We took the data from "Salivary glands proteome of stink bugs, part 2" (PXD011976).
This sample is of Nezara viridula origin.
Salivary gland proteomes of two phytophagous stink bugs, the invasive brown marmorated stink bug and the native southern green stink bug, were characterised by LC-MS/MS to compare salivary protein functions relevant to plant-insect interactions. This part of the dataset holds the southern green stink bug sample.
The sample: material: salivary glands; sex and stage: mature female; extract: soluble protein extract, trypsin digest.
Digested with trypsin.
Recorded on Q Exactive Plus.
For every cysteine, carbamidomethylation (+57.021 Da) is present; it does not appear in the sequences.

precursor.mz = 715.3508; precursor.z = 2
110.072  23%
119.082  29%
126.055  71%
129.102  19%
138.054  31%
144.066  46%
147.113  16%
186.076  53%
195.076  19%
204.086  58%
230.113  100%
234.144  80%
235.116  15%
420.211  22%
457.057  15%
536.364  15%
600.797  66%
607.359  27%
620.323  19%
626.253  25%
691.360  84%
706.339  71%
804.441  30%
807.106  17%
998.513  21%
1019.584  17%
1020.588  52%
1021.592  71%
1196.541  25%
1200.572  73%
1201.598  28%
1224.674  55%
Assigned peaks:
- 230.113: b2
- 691.360: y7
- 234.144: y2
- 1200.572: y12
- 706.339: prec-H2O 2+
- 600.797: y12 2+
- 804.441: y8
- 1196.541: b12
- 626.253: b6
- 110.072: immonium H
- 420.211: y4
- 998.513: y10
- 620.323: y6
- 129.102: y1-H2O
- 147.113: y1
Assignment: TQSN[Deamidated]GHIASLGESK (confidence 0.95)
Modified residues: deamidation on N4
Error: +1.8 ppm
Explained intensity: 52%
Backbone bonds with an ion: 8 of 13
Species: Nezara viridula
Observed mass: 1428.687 Da
Residues the ladder does not order: T1-Q2, S3-N4, G5-H6, S9-L10, G11-E12